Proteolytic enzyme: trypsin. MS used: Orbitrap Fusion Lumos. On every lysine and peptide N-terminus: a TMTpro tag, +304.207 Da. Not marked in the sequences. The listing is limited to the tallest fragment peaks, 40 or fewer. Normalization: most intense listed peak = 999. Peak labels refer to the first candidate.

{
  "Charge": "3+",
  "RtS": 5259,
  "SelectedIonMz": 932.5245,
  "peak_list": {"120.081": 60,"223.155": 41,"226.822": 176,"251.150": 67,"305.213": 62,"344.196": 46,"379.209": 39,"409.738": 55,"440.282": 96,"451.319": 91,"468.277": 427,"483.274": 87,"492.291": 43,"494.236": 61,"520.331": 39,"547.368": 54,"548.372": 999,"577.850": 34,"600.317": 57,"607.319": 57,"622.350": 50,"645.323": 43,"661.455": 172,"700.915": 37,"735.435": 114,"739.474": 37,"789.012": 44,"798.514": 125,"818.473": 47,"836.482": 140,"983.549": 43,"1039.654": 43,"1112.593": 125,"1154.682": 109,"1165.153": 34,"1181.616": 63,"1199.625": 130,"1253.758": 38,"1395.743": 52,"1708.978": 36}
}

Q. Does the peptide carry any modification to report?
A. Yes, it is modified: deamidation on N13.

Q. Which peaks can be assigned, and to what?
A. y1 = 451.32, y2 = 548.37, y3 = 661.46, y4 = 798.51, y7 = 1039.65, y7 2+ = 520.33, y8 = 1154.68, y8 2+ = 577.85, y9 = 1253.76, y10 2+ = 700.92, b1 = 468.28, b3 = 622.35, b4 = 735.44, b5 = 836.48, b6 = 983.55, b7 = 1112.59, b8 = 1199.63, b10 = 1395.74, b5-H2O = 818.47, b8-H2O = 1181.62, a1 = 440.28, int(IH-CO) = 223.16, int(IH) = 251.15, int(PVF) = 344.20, int(GAIH) = 379.21, int(PGLTFE) = 645.32, imm. F = 120.08, cleaved tag = 305.21

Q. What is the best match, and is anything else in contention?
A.
1) YPGLTFESPVFVN(deam)GAIHLPK (confidence 0.99)

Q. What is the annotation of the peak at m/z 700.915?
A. The signal at m/z 700.915 corresponds to y10 2+, namely the last 10 residues (FVNGAIHLPK), charge 2+.